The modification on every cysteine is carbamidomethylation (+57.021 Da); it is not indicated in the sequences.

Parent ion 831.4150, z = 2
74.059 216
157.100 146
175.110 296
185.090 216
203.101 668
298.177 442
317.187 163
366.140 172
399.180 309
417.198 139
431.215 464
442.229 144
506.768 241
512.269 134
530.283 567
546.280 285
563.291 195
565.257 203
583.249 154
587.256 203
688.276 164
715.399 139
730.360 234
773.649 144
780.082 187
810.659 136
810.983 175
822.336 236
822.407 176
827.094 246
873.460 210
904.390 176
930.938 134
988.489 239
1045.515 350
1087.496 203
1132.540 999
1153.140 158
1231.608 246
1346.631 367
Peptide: TTLDVSGDDIVEELR, probability 99%
PTMs: none | Calculated mass: 1660.8156 Da | Precursor error: -0.1 ppm | Share of listed intensity explained: 61% | Backbone bonds with an ion: 9 of 14 | Species: Haloferax mediterranei | Precursor neutral mass: 1660.815 Da | Stretches of unproven order: I10-V11, E12-R15
Peak annotations:
546.28,y4
873.46,y7
988.49,y8
1045.52,y9
1132.54,y10
1231.61,y11
1346.63,y12
730.36,y13^2
203.10,b2
431.22,b4
530.28,b5
904.39,b9
185.09,b2-H2O
298.18,b3-H2O
512.27,b5-H2O
74.06,a1
175.11,a2
822.41,precursor-H2O^2

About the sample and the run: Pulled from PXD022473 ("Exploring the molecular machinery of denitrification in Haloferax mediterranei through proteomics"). The sample material stems from Haloferax mediterranei ATCC 33500. Recorded for this sample: strain: R-4 (ATCC 33500); material: membrane fraction (detergent micelles); genotype: wild type; treatment: anaerobic with 50 mM nitrate (denitrifying); time: 6 days anaerobic incubation; medium: 20% salt water with 0.5% yeast extract; extract: Triton X-100 solubilised membrane proteins; method: reversed-phase peptide LC, positive ESI QTOF, Auto MS/MS. Digestion: trypsin. Fragmentation mode: CID.